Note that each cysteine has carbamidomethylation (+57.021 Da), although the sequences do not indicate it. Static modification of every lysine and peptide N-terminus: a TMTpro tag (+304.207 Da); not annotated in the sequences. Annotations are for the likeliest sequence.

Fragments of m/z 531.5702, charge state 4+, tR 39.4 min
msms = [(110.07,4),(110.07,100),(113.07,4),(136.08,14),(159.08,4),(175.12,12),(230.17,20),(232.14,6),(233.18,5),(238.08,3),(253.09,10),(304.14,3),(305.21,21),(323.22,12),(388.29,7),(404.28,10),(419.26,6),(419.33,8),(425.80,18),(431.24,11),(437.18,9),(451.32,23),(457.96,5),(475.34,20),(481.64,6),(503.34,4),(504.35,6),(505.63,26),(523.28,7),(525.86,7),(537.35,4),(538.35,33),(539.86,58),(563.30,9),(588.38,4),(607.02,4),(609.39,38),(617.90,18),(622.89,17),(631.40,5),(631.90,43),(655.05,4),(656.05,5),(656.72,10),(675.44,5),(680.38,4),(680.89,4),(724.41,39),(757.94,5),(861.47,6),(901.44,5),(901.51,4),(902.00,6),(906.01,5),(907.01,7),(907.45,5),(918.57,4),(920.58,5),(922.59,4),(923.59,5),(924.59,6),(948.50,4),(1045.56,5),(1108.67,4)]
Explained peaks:
110.07 → imm. H
539.86 → b4^2+
631.90 → b6^2+
724.41 → y4
609.39 → y3
538.35 → y2
505.63 → b8^3+
451.32 → y1
305.21 → whole tag
622.89 → b6-H2O^2+
431.24 → y5^2+
404.28 → b1
253.09 → internal HD
437.18 → internal PSHD
523.28 → y7^2+
861.47 → y5
757.94 → b8^2+
675.44 → internal KVE(me)
1045.56 → y7
588.38 → b5^2+
948.50 → y6
159.08 → internal AS
Hits: {"VKVE(me)PSHDASK": "60%", "other": "40%"}
Observed mass: 2122.252 Da

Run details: Sample origin: Homo sapiens. Cleavage enzyme: trypsin. The measurements used Orbitrap Exploris 480 as the mass spectrometer and HCD for fragmentation.